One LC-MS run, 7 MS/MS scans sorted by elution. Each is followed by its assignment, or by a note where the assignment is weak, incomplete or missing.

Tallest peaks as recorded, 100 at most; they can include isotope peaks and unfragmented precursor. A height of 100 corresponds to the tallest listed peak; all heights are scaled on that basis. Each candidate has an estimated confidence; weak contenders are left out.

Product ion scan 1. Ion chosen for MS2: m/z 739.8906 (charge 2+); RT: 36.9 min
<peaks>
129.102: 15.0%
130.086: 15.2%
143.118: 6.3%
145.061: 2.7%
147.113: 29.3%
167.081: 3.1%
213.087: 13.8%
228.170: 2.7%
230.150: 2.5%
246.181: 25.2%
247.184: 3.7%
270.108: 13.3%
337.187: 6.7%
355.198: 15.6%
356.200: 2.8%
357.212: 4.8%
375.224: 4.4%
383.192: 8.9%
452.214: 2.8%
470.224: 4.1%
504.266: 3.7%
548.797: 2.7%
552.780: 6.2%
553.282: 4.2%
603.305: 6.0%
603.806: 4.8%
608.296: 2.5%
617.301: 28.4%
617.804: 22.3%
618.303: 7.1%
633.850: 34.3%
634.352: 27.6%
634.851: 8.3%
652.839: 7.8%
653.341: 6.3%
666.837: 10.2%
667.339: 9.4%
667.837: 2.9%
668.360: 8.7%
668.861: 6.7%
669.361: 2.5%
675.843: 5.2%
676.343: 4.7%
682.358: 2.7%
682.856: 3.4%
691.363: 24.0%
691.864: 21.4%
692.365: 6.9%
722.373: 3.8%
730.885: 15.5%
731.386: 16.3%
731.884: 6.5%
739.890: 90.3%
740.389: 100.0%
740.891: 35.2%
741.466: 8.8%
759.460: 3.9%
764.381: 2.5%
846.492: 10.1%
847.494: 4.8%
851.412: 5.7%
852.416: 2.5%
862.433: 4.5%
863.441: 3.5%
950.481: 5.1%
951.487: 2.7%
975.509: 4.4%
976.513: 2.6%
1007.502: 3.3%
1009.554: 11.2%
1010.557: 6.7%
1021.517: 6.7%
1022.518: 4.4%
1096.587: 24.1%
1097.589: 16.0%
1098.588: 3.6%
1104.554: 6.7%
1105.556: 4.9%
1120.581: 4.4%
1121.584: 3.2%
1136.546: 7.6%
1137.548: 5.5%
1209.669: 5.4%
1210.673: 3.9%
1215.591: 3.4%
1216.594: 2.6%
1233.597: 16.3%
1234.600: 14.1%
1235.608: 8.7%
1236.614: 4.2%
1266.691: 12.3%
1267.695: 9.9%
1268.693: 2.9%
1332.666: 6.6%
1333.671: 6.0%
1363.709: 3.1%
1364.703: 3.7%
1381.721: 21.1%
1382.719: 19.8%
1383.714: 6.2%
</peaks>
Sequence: DPKEIYKTEEVK
P(correct): 0.70
Other candidates: -
Fragment annotation: y1-H2O at 129.102, y1-NH3 at 130.086, y1 at 147.113, b2 at 213.087, y2-H2O at 228.170, int(KT) at 230.150, y2 at 246.181, y2 isotope at 247.184, int(PKE-H2O) at 337.187, int(PKE) at 355.198, int(PKE) isotope at 356.200, y3-H2O at 357.212, y3 at 375.224, b4-H2O at 452.214, b4 at 470.224, y4 at 504.266, b9 2+ at 552.780, b9 2+ isotope at 553.282, b10-H2O 2+ at 608.296, b10 2+ at 617.301, b10 2+ isotope at 617.804, b10 2+ 2nd isotope at 618.303, y10 2+ at 633.850, y10 2+ isotope at 634.352, y10 2+ 2nd isotope at 634.851, b11 2+ at 666.837, b11 2+ isotope at 667.339, b11 2+ 2nd isotope at 667.837, precursor-H2O 2+ at 730.885, precursor-H2O 2+ isotope at 731.386, precursor-H2O 2+ 2nd isotope at 731.884, precursor 2+ at 739.890, precursor 2+ isotope at 740.389, precursor 2+ 2nd isotope at 740.891, b8 at 975.509, b8 isotope at 976.513, y8 at 1009.554, y8 isotope at 1010.557, b9 at 1104.554, b9 isotope at 1105.556, y9-H2O at 1120.581, y9-H2O isotope at 1121.584, b10-H2O at 1215.591, b10-H2O isotope at 1216.594, b10 at 1233.597, b10 isotope at 1234.600, b10 2nd isotope at 1235.608, b10 3rd isotope at 1236.614, y10 at 1266.691, y10 isotope at 1267.695, y10 2nd isotope at 1268.693, b11 at 1332.666, b11 isotope at 1333.671

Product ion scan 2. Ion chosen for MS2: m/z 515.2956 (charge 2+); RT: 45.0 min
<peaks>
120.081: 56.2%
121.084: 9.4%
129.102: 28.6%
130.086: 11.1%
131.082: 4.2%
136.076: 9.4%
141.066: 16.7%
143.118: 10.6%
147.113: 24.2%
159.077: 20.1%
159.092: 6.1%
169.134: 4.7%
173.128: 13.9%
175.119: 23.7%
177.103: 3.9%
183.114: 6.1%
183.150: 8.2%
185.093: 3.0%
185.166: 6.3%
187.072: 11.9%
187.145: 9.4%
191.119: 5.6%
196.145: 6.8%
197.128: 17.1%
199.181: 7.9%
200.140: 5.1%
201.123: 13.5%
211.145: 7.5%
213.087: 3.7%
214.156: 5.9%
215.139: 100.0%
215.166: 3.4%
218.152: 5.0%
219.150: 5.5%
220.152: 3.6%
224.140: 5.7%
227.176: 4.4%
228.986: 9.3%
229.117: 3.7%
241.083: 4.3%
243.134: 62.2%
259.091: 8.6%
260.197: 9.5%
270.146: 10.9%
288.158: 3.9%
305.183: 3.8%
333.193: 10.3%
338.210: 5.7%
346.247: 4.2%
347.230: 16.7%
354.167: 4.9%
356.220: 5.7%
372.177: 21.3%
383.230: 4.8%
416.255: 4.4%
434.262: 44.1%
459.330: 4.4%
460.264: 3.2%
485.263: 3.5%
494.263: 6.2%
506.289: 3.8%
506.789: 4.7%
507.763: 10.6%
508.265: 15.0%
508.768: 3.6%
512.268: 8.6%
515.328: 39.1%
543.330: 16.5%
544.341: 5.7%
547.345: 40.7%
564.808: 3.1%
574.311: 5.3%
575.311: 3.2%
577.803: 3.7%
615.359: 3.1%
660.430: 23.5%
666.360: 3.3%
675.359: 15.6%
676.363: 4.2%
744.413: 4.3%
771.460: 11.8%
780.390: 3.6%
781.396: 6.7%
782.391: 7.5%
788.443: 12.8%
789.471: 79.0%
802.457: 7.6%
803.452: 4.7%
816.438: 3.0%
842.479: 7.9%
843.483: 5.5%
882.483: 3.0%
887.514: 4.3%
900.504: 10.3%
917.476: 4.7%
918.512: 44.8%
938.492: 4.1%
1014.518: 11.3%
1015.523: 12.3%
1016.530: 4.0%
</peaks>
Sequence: QLITNWVR
P(correct): 0.90
Other candidates: -
PTMs: none
Mass error: -0.1 ppm
Fragment annotation: imm W at 159.092, y1 at 175.119, a2 at 214.156, b2-H2O at 224.140, b3-NH3 at 338.210, y3 at 460.264, precursor-H2O 2+ at 506.289, precursor-H2O 2+ isotope at 506.789, y4 at 574.311, y4 isotope at 575.311, y5 at 675.359, y5 isotope at 676.363, y6 at 788.443

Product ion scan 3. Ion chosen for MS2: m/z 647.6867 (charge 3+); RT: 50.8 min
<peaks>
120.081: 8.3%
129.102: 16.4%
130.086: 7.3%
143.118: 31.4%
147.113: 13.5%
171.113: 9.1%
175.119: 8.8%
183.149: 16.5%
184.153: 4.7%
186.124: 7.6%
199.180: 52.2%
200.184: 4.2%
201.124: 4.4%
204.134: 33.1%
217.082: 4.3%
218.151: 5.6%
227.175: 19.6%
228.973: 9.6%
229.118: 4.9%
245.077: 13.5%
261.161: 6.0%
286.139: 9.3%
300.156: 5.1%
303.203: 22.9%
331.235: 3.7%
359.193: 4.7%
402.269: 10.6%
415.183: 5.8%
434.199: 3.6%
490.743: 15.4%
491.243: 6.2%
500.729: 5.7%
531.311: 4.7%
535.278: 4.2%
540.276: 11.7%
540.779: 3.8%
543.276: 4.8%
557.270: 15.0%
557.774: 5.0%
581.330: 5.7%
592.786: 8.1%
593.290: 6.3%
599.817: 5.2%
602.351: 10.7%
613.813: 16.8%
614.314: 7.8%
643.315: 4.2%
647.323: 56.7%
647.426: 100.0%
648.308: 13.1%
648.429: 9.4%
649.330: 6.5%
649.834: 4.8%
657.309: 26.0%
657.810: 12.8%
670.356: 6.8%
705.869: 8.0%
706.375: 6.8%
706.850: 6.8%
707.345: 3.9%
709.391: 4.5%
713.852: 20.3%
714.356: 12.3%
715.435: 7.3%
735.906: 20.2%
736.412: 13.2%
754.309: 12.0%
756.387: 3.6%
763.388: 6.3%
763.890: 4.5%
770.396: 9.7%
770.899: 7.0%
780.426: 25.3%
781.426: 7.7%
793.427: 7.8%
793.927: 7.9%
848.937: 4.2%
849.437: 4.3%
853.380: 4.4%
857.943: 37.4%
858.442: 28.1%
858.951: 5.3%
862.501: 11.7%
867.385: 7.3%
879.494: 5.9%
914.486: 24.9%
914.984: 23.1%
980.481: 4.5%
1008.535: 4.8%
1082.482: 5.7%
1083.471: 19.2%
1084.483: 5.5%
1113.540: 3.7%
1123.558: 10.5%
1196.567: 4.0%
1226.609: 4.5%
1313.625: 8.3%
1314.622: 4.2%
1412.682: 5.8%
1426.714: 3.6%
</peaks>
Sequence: ILEDTRHDVFLAEVVGK
P(correct): 0.99
Other candidates: -
PTMs: none
Mass error: +0.8 ppm
Fragment annotation: imm F at 120.081, y1-H2O at 129.102, y1-NH3 at 130.086, y1 at 147.113, y2-H2O at 186.124, a2 at 199.180, a2 isotope at 200.184, int(EV-CO) at 201.124, y2 at 204.134, int(DT) at 217.082, b2 at 227.175, int(EV) at 229.118, int(ED) at 245.077, int(FL) at 261.161, int(AEV) at 300.156, y3 at 303.203, y4 at 402.269, b8 2+ at 490.743, b8 2+ isotope at 491.243, y5 at 531.311, b9 2+ at 540.276, b9 2+ isotope at 540.779, y6 at 602.351, b10 2+ at 613.813, b10 2+ isotope at 614.314, b11 2+ at 670.356, b12 2+ at 705.869, b12 2+ isotope at 706.375, y7 at 715.435, y13 2+ at 735.906, y13 2+ isotope at 736.412, b13 2+ at 770.396, b13 2+ isotope at 770.899, y14 2+ at 793.427, y14 2+ isotope at 793.927, y15-H2O 2+ at 848.937, y15-H2O 2+ isotope at 849.437, y15 2+ at 857.943, y15 2+ isotope at 858.442, y15 2+ 2nd isotope at 858.951, y8 at 862.501, y16 2+ at 914.486, y16 2+ isotope at 914.984, b8 at 980.481, b10 at 1226.609
Looks chimeric with: GIDEVAQSYLAK, charge 2, m/z 647.34; its peaks: b2 at 171.113, y2 at 218.151, b3 at 286.139, y3 at 331.235, b4 at 415.183, y5 at 581.330, y6 at 709.391, y7 at 780.426, y8 at 879.494, y9 at 1008.535, y10 at 1123.558

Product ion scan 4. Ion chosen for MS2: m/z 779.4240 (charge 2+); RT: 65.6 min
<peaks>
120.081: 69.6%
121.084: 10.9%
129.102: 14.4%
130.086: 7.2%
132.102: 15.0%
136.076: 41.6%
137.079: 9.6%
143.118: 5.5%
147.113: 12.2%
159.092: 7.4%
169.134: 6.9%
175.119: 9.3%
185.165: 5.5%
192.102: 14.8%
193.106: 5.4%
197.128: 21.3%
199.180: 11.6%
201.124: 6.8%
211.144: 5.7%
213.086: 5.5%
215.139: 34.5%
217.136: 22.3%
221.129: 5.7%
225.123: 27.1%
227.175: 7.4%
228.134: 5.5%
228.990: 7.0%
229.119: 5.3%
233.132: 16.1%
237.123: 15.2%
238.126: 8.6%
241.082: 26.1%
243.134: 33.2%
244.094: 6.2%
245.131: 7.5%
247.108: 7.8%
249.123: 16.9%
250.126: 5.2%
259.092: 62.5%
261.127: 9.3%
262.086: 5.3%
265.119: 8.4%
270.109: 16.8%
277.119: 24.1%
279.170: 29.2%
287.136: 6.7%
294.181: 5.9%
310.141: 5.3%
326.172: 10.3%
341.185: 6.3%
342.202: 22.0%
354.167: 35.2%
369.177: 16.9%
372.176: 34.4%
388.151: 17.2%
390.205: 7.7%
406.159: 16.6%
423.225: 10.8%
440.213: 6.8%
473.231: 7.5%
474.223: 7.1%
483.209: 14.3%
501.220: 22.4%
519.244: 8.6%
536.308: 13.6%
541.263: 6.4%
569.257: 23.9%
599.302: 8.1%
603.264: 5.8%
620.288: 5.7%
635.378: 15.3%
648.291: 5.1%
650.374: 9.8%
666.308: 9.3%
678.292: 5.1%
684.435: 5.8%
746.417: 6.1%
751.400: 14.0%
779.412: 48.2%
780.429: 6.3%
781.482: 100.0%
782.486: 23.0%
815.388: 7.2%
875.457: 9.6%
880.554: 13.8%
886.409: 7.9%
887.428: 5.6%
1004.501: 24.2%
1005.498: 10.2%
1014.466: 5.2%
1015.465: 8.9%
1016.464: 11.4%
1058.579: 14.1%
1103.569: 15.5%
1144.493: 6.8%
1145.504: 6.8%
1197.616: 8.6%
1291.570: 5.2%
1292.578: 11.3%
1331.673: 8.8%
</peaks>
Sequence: MITANM(ox)VPPDLLVK
P(correct): 0.60
Other candidates: M(ox)ITANMVPPDLLVK - 0.25
Same sequence; the site is what is uncertain.
Fragment annotation, assuming the first: y1-H2O at 129.102, y1-NH3 at 130.086, y1 at 147.113, a2 at 217.136, b2 at 245.131, b6 at 678.292, y6 at 684.435, y7 at 781.482, y7 isotope at 782.486, y8 at 880.554
Looks chimeric with: LLDLVEENSGLTVR, charge 2, m/z 779.42; its peaks: y1 at 175.119, b2 at 227.175, b3 at 342.202, y7 at 746.417, y8 at 875.457, y9 at 1004.501, y10 at 1103.569, y12 at 1331.673

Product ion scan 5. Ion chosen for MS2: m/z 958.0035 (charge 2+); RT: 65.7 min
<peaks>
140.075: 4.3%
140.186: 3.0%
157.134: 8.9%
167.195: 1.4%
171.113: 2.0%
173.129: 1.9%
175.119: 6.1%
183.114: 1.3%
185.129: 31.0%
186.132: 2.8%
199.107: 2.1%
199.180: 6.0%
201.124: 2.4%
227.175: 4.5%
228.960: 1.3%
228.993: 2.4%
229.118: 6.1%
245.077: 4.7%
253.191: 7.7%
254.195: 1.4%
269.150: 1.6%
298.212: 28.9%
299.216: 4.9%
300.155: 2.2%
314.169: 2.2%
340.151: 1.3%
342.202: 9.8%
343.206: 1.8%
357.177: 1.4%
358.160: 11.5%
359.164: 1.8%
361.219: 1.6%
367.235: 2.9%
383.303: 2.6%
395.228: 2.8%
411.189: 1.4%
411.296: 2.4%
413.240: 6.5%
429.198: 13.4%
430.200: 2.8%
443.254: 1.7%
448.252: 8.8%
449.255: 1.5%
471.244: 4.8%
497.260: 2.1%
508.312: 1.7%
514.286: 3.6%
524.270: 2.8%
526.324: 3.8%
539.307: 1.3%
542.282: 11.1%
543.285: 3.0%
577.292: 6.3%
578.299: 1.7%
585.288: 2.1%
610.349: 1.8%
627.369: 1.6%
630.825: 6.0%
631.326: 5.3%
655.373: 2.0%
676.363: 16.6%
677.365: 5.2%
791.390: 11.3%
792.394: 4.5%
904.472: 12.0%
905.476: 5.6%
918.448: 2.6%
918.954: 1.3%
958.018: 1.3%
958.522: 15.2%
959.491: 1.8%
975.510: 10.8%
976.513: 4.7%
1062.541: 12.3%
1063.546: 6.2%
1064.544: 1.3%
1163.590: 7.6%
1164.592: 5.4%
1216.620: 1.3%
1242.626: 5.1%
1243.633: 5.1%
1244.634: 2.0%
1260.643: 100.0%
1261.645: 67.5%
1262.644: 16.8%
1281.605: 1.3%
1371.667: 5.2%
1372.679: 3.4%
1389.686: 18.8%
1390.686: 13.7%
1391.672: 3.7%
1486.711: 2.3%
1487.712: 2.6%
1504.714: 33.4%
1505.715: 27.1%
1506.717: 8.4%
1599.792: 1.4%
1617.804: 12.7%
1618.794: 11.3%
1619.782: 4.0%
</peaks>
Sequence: LAILDEPTSALDVESSVR
P(correct): 0.99
Other candidates: -
PTMs: none
Mass error: -1.1 ppm
Fragment annotation: a2 at 157.134, int(PT-CO) at 171.113, y1 at 175.119, b2 at 185.129, b2 isotope at 186.132, int(PT) at 199.107, int(IL-CO) at 199.180, int(LD-CO) at 201.124, int(IL) at 227.175, int(LD) at 229.118, int(DE) at 245.077, b3 at 298.212, b3 isotope at 299.216, int(ALD) at 300.155, int(LDE-H2O) at 340.151, int(ILD) at 342.202, int(ILD) isotope at 343.206, int(PTSA) at 357.177, int(LDE) at 358.160, int(LDE) isotope at 359.164, y3 at 361.219, a4 at 383.303, b4 at 411.296, int(AILD) at 413.240, y4 at 448.252, y4 isotope at 449.255, int(ILDE) at 471.244, b5-H2O at 508.312, b5 at 526.324, y5 at 577.292, y5 isotope at 578.299, int(PTSALD) at 585.288, a6 at 627.369, y12 2+ at 630.825, y12 2+ isotope at 631.326, b6 at 655.373, y6 at 676.363, y6 isotope at 677.365, y7 at 791.390, y7 isotope at 792.394, y8 at 904.472, y8 isotope at 905.476, y9 at 975.510, y9 isotope at 976.513, y10 at 1062.541, y10 isotope at 1063.546, y10 2nd isotope at 1064.544, y11 at 1163.590, y11 isotope at 1164.592, y12-H2O at 1242.626, y12-H2O isotope at 1243.633, y12-H2O 2nd isotope at 1244.634, y12 at 1260.643, y12 isotope at 1261.645, y12 2nd isotope at 1262.644, y13-H2O at 1371.667, y13-H2O isotope at 1372.679, y13 at 1389.686, y13 isotope at 1390.686, y14-H2O at 1486.711, y14-H2O isotope at 1487.712, y14 at 1504.714, y14 isotope at 1505.715, y14 2nd isotope at 1506.717, y15-H2O at 1599.792, y15 at 1617.804, y15 isotope at 1618.794

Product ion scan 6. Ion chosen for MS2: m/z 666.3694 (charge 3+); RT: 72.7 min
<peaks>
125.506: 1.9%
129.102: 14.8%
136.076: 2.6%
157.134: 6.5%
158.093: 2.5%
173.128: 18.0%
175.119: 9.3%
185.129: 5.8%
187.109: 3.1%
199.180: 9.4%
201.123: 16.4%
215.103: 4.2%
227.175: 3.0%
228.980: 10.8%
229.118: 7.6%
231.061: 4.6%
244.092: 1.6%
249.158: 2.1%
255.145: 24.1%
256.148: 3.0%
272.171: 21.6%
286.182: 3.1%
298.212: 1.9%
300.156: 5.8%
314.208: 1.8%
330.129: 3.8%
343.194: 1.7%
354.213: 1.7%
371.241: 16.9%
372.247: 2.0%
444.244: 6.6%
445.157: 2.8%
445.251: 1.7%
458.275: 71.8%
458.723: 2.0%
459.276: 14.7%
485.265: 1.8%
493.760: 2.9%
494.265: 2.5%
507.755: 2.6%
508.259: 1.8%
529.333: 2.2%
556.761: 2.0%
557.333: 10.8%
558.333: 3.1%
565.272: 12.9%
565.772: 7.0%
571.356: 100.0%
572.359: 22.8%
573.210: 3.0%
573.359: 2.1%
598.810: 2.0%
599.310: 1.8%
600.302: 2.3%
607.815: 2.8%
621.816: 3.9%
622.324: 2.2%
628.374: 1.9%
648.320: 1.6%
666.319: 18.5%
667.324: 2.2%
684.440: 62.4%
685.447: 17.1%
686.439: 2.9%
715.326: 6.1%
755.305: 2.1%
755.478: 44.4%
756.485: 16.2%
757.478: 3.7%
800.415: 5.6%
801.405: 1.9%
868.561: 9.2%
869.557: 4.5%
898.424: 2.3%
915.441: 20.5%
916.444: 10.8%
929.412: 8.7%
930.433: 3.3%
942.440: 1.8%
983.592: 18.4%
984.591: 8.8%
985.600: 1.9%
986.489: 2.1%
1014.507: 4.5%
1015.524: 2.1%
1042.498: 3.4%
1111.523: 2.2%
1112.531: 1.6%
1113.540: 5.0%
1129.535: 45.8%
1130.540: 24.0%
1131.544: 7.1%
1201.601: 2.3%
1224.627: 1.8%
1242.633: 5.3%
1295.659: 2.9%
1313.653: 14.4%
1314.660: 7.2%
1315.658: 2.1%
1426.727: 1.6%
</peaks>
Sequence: SLKDIQDDVDLAIISVPR
P(correct): 0.99
Other candidates: -
PTMs: none
Mass error: +1.2 ppm
Fragment annotation: int(LA-CO) at 157.134, y1-NH3 at 158.093, a2 at 173.128, y1 at 175.119, int(LA) at 185.129, int(SV) at 187.109, int(II-CO) at 199.180, b2 at 201.123, int(DV) at 215.103, int(II) at 227.175, int(DI) at 229.118, int(DD) at 231.061, int(QD) at 244.092, y2-NH3 at 255.145, y2-NH3 isotope at 256.148, y2 at 272.171, y5 2+ at 286.182, int(LAI) at 298.212, int(DLA) at 300.156, int(IIS) at 314.208, int(DDV) at 330.129, b6 2+ at 343.194, y3-NH3 at 354.213, y3 at 371.241, y3 isotope at 372.247, b4 at 444.244, int(DDVD) at 445.157, b4 isotope at 445.251, y4 at 458.275, y4 isotope at 459.276, b9 2+ at 507.755, b9 2+ isotope at 508.259, a5 at 529.333, b10-NH3 2+ at 556.761, b5 at 557.333, b5 isotope at 558.333, b10 2+ at 565.272, b10 2+ isotope at 565.772, y5 at 571.356, y5 isotope at 572.359, y5 2nd isotope at 573.359, b11 2+ at 621.816, b12-H2O 2+ at 648.320, y6 at 684.440, y6 isotope at 685.447, y7 at 755.478, y7 isotope at 756.485, b7 at 800.415, y8 at 868.561, y8 isotope at 869.557, b8-NH3 at 898.424, b8 at 915.441, b8 isotope at 916.444, y9 at 983.592, y9 isotope at 984.591, y9 2nd isotope at 985.600, b9 at 1014.507, b10-H2O at 1111.523, b10-H2O isotope at 1112.531, b10 at 1129.535, b10 isotope at 1130.540, b10 2nd isotope at 1131.544, b11 at 1242.633, b12-H2O at 1295.659, b12 at 1313.653, b12 isotope at 1314.660, b12 2nd isotope at 1315.658, b13 at 1426.727

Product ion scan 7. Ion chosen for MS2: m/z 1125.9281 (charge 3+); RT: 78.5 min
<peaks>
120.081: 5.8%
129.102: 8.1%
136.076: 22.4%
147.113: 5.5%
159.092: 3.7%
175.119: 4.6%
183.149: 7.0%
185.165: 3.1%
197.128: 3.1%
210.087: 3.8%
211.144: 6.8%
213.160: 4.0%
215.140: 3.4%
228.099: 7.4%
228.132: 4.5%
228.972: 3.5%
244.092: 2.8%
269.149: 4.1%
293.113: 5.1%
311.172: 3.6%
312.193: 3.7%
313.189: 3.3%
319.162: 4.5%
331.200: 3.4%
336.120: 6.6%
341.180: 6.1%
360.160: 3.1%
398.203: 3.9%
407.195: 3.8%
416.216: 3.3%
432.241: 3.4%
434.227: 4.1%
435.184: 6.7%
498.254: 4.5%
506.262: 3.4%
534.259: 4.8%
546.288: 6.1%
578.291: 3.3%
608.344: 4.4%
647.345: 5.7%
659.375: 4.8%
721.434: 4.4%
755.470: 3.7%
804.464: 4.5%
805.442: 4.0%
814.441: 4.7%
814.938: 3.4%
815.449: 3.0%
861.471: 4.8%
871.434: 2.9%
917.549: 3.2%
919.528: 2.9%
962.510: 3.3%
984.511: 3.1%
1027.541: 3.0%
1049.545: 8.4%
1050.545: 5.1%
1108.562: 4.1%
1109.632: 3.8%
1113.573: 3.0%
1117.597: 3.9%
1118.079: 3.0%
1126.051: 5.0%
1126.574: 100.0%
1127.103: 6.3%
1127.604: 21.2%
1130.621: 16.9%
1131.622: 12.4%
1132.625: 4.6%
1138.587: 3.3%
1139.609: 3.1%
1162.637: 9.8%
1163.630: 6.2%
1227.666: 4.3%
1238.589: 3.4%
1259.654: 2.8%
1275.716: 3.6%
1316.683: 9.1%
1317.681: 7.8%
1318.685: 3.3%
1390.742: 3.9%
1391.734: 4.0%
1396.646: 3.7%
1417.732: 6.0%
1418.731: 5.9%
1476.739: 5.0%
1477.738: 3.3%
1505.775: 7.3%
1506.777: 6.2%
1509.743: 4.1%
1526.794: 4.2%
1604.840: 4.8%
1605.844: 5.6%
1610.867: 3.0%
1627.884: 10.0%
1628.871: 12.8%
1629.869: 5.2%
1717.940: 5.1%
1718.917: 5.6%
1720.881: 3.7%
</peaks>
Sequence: ASSIPVNSPIITLYEYPLTGEPNFLLNLGDK
P(correct): 0.90
Other candidates: -
PTMs: none
Mass error: -0.7 ppm
Fragment annotation: imm F at 120.081, y1-H2O at 129.102, imm Y at 136.076, y1 at 147.113, b3-H2O at 228.099, int(PVN) at 311.172, int(PLT) at 312.193, y3 at 319.162, b4-H2O at 341.180, int(PVNS) at 398.203, y4 at 432.241, int(PLTGE) at 498.254, y5 at 546.288, int(PVNSPI) at 608.344, y6 at 659.375, y15-H2O 2+ at 805.442, y15 2+ at 814.441, y15 2+ isotope at 814.938, y8 at 919.528, y10 at 1130.621, y10 isotope at 1131.622, y10 2nd isotope at 1132.625, b12-H2O at 1162.637, y11 at 1259.654, y12 at 1316.683, y12 isotope at 1317.681, y12 2nd isotope at 1318.685, y13 at 1417.732, y13 isotope at 1418.731, y15 at 1627.884

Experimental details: Sample conditions: organism: Metallosphaera javensis; material: whole cells; treatment: none (host monoculture). Protease for the digest: trypsin. Spectra were recorded on Orbitrap Exploris 480 using HCD fragmentation.